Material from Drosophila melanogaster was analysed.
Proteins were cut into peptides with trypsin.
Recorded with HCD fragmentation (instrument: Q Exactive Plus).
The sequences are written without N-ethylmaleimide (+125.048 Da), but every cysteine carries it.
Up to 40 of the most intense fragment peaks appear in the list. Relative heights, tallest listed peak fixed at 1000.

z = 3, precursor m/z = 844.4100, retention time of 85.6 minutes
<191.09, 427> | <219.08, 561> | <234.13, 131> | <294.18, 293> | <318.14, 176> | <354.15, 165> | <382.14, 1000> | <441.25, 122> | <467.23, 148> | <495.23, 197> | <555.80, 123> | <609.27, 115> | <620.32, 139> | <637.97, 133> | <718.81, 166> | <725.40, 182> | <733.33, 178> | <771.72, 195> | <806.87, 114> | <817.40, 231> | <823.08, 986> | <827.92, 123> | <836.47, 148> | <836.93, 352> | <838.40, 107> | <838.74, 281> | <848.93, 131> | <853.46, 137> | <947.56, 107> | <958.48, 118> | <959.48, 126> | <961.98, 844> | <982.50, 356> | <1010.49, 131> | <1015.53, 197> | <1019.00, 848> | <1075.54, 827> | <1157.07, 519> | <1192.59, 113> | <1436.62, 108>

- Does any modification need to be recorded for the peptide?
  Yes. On the peptide: oxidation on M1.

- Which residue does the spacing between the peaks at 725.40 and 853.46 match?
  The step is 128.06; glutamine (Q) has residue mass 128.06 and matches it.

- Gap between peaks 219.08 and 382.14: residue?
  Observed difference: 163.06. Matching residue: tyrosine (Y). Residue mass: 163.06.

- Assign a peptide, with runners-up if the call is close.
  M[Oxidation]AYINPEKAEEEKEQGNLFFK [high, 99%]

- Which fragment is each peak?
  191.09 (a2), 219.08 (b2), 294.18 (y2), 318.14 (b3-CH4SO), 354.15 (a3), 382.14 (b3), 441.25 (y3), 467.23 (a4), 495.23 (b4), 555.80 (y9^2+), 609.27 (b5), 620.32 (y10^2+), 725.40 (y6), 771.72 (y19^3+), 823.08 (parent-CH4SO^3+), 838.40 (parent-H2O^3+), 838.74 (parent-NH3^3+), 848.93 (y14^2+), 853.46 (y7), 961.98 (y16^2+), 982.50 (y8), 1010.49 (y17-NH3^2+), 1019.00 (y17^2+), 1075.54 (y18^2+), 1157.07 (y19^2+), 1192.59 (y20^2+)